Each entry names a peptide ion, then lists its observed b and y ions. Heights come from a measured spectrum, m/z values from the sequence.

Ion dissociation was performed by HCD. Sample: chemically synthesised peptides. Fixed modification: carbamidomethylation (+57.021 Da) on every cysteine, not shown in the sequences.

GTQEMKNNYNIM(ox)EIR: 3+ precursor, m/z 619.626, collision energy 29
159.076, 30 b2; 175.119, 42 y1; 287.135, 8 b3; 288.203, 35 y2; 339.186, 13 y5^2
416.178, 12 b4; 417.246, 33 y3; 452.203, 11 b8^2; 477.739, 11 y7^2; 533.735, 9 b9^2
564.281, 100 y4; 647.298, 10 b11^2; 655.830, 23 y10^2; 677.365, 66 y5; 721.350, 61 y11^2
785.871, 32 y12^2; 791.408, 94 y6; 841.879, 23 b14^2; 849.901, 25 y13^2; 903.399, 38 b8
954.471, 21 y7; 1068.514, 9 y8; 1182.557, 16 y9

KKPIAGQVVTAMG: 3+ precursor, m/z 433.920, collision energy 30
129.102, 77 b2^2; 207.080, 85 y2; 257.197, 20 b2; 278.117, 4 y3; 298.200, 2 b6^2
362.229, 19 b7^2; 411.763, 73 b8^2; 461.298, 36 b9^2; 467.334, 13 b4; 511.821, 65 b10^2
547.340, 100 b11^2; 586.329, 8 y12^2; 612.860, 8 b12^2; 723.451, 15 b7; 822.520, 24 b8
921.588, 7 b9; 1022.636, 4 b10; 1093.673, 6 b11

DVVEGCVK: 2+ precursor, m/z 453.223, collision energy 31
147.113, 5 y1; 215.103, 48 b2; 246.181, 10 y2; 314.171, 4 b3; 346.176, 4 y6^2
406.212, 7 y3; 443.214, 1 b4; 463.233, 53 y4; 592.276, 68 y5; 691.344, 100 y6
790.413, 1 y7

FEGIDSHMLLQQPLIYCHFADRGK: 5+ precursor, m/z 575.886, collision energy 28
147.113, 2 y1; 159.092, 3 y4^3; 277.118, 18 b2; 334.140, 4 b3; 360.235, 3 y3
415.717, 4 y7^2; 422.873, 1 y10^3; 447.224, 1 b4; 459.195, 5 b8^2; 475.262, 3 y4
492.919, 30 y12^3; 495.732, 5 y8^2; 515.737, 17 b9^2; 546.299, 6 y5; 572.279, 18 b10^2
577.264, 30 y9^2; 633.806, 67 y10^2; 636.308, 15 b11^2; 690.348, 21 y11^2; 693.368, 8 y6
700.337, 10 b12^2; 738.874, 100 y12^2; 802.904, 2 y13^2; 830.427, 6 y7; 917.382, 4 b8
990.457, 4 y8; 1030.466, 11 b9; 1143.550, 8 b10; 1153.521, 4 y9; 1271.609, 3 b11

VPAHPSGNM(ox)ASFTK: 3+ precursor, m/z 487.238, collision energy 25
147.113, 2 y1; 197.128, 3 b2; 203.116, 1 b4^2; 241.634, 1 y4^2; 248.160, 2 y2
268.166, 1 b3; 277.153, 1 y5^2; 295.158, 1 b6^2; 323.669, 1 b7^2; 350.670, 3 y6^2
380.690, 2 b8^2; 395.229, 2 y3; 405.224, 4 b4; 407.692, 1 y7^2; 436.203, 1 y8^2
454.208, 61 b9^2; 479.719, 1 y9^2; 482.261, 8 y4; 489.727, 1 b10^2; 528.245, 15 y10^2
533.243, 1 b11^2; 553.298, 10 y5; 589.309, 1 b6; 596.774, 8 y11^2; 606.777, 1 b12^2
632.293, 10 y12^2; 646.331, 1 b7; 657.301, 1 b13^2; 680.819, 100 y13^2; 700.333, 2 y6
760.374, 3 b8; 814.376, 1 y7; 871.398, 1 y8; 907.409, 1 b9; 958.430, 1 y9
978.446, 1 b10; 1055.483, 9 y10; 1065.478, 1 b11; 1192.542, 1 y11

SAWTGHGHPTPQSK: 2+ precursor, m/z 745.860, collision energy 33
147.113, 5 y1; 159.076, 6 b2; 234.145, 24 y2; 345.156, 12 b3; 362.203, 5 y3
417.686, 1 b8^2; 446.203, 6 b4; 459.256, 100 y4; 494.752, 10 y9^2; 503.225, 1 b5
516.736, 5 b10^2; 523.262, 11 y10^2; 560.304, 7 y5; 573.786, 24 y11^2; 629.292, 12 b12^2
640.284, 11 b6; 657.357, 54 y6; 666.826, 32 y12^2; 672.808, 6 b13^2; 697.305, 14 b7
702.344, 5 y13^2; 794.416, 8 y7; 834.364, 42 b8; 851.437, 22 y8; 931.417, 3 b9
988.496, 17 y9; 1032.465, 17 b10; 1045.517, 21 y10; 1146.565, 20 y11; 1257.576, 5 b12
1332.644, 3 y12

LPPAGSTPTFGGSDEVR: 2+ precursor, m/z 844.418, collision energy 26
175.119, 1 y1; 211.144, 17 b2; 274.187, 3 y2; 308.197, 2 b3; 379.234, 4 b4
403.230, 2 y3; 436.255, 3 b5; 523.287, 3 b6; 624.335, 7 b7; 662.310, 1 y6
719.332, 3 y7; 739.350, 20 y15^2; 787.876, 100 y16^2; 866.400, 2 y8; 967.448, 1 y9
969.504, 1 b10; 1026.526, 1 b11; 1064.501, 20 y10; 1165.548, 4 y11; 1252.580, 3 y12
1285.606, 1 b14; 1309.602, 6 y13; 1380.639, 2 y14; 1414.649, 1 b15; 1477.692, 25 y15

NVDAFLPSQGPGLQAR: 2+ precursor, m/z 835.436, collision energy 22
175.119, 1 y1; 214.119, 5 b2; 246.156, 2 y2; 329.146, 4 b3; 374.215, 3 y3
400.183, 9 b4; 487.299, 1 y4; 505.773, 3 y10^2; 547.251, 18 b5; 562.315, 3 y11^2
635.849, 1 y12^2; 641.373, 4 y6; 660.335, 34 b6; 671.367, 1 y13^2; 698.394, 9 y7
728.881, 3 y14^2; 757.388, 1 b7; 826.453, 6 y8; 844.420, 1 b8; 913.485, 2 y9
972.479, 3 b9; 1010.538, 100 y10; 1029.500, 2 b10; 1123.622, 18 y11; 1270.690, 8 y12
1296.658, 1 b13; 1341.727, 2 y13; 1424.717, 1 b14; 1456.754, 4 y14; 1495.754, 1 b15

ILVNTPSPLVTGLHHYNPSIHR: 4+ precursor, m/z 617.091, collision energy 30
175.119, 10 y1; 227.175, 60 b2; 305.177, 4 y5^2; 312.178, 3 y2; 326.244, 3 b3
444.230, 2 y11^3; 477.913, 3 y12^3; 512.260, 12 y8^2; 541.334, 8 b5; 580.789, 11 y9^2
580.981, 61 y15^3; 581.658, 3 b16^3; 609.347, 21 y5; 609.992, 9 y16^3; 637.331, 4 y10^2
642.343, 33 y17^3; 665.842, 28 y11^2; 676.025, 14 y18^3; 716.366, 81 y12^2; 723.390, 12 y6
725.419, 8 b7; 765.900, 61 y13^2; 822.442, 23 y14^2; 870.968, 81 y15^2; 871.983, 18 b16^2
886.453, 19 y7; 914.484, 35 y16^2; 935.556, 6 b9; 963.011, 100 y17^2; 1013.534, 16 y18^2
1023.512, 23 y8; 1070.556, 11 y19^2; 1160.571, 7 y9; 1431.724, 3 y12

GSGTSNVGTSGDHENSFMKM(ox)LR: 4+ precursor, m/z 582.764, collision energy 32
145.061, 21 b2; 175.119, 12 y1; 202.082, 42 b3; 288.203, 5 y2; 303.130, 13 b4
347.691, 5 y5^2; 390.162, 3 b5; 435.238, 10 y3; 436.878, 8 y10^3; 494.227, 6 y12^3
523.238, 17 y13^3; 556.920, 8 y14^3; 563.333, 8 y4; 575.928, 52 y15^3; 603.273, 10 b7
608.950, 17 y16^3; 654.813, 20 y10^2; 675.975, 7 y18^3; 694.374, 11 y5; 712.326, 7 y11^2
740.837, 21 y12^2; 784.353, 29 y13^2; 834.877, 16 y14^2; 863.388, 100 y15^2; 912.922, 17 y16^2

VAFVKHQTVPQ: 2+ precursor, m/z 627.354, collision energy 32
147.076, 18 y1; 171.113, 4 b2; 244.129, 100 y2; 318.181, 5 b3; 343.198, 2 y3
405.735, 1 b7^2; 417.250, 2 b4; 456.259, 2 b8^2; 468.767, 1 y8^2; 505.793, 1 b9^2
542.301, 1 y9^2; 545.345, 1 b5; 554.319, 1 b10^2; 577.819, 1 y10^2; 682.404, 1 b6
709.363, 1 y6; 810.462, 3 b7; 837.458, 1 y7; 911.510, 6 b8; 936.526, 1 y8
1010.578, 16 b9; 1083.595, 1 y9

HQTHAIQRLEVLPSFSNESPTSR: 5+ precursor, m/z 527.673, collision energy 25
175.119, 1 y1; 230.629, 26 y4^2; 252.619, 2 b4^2; 262.151, 2 y2; 266.125, 2 b2
274.145, 9 y5^2; 288.138, 2 b5^2; 338.667, 1 y6^2; 344.680, 1 b6^2; 363.199, 7 y3
395.688, 2 y7^2; 405.551, 1 b10^3; 438.574, 5 b11^3; 460.251, 100 y4; 476.269, 20 b12^3
486.760, 1 b8^2; 504.231, 1 b4; 508.620, 5 b13^3; 537.630, 25 b14^3; 543.302, 1 b9^2
547.283, 47 y5; 586.653, 2 b15^3; 607.823, 3 b10^2; 615.664, 7 b16^3; 653.678, 2 b17^3
657.357, 25 b11^2; 676.326, 14 y6; 696.692, 6 b18^3; 713.899, 64 b12^2; 762.426, 1 b13^2
790.369, 7 y7; 805.942, 26 b14^2; 877.401, 2 y8; 879.476, 7 b15^2; 922.992, 4 b16^2
980.013, 1 b17^2